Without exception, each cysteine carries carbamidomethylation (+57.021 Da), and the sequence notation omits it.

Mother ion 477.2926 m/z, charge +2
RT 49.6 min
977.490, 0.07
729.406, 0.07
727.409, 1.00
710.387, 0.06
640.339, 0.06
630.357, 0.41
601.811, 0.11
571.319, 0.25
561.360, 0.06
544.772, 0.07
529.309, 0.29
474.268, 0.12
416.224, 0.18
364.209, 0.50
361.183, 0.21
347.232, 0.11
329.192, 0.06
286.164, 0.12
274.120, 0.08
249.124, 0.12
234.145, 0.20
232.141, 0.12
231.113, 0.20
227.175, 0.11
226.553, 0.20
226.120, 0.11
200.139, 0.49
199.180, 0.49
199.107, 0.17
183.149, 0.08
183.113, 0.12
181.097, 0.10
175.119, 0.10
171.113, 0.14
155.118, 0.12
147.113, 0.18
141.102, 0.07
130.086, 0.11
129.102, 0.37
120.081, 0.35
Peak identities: 727.409 is y7, 364.209 is y7++, 199.180 is a2, 630.357 is y6, 529.309 is y5, 416.224 is y4, 199.107 is PT internal, 171.113 is PT-CO internal, 227.175 is b2, 181.097 is PT-H2O internal, 175.119 is y1, 329.192 is y3, 710.387 is y7-NH3
Peptide matches:
* ILPTLSGPR: 50%
* IIPTLSGPR: 50%

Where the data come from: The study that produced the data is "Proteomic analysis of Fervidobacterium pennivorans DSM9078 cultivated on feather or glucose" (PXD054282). The sample was prepared from Fervidobacterium pennivorans DSM 9078. Conditions of this sample: strain: DSM 9078; genome: CP003260. Protein digestion was performed with trypsin. The spectra were recorded on Orbitrap Exploris 480.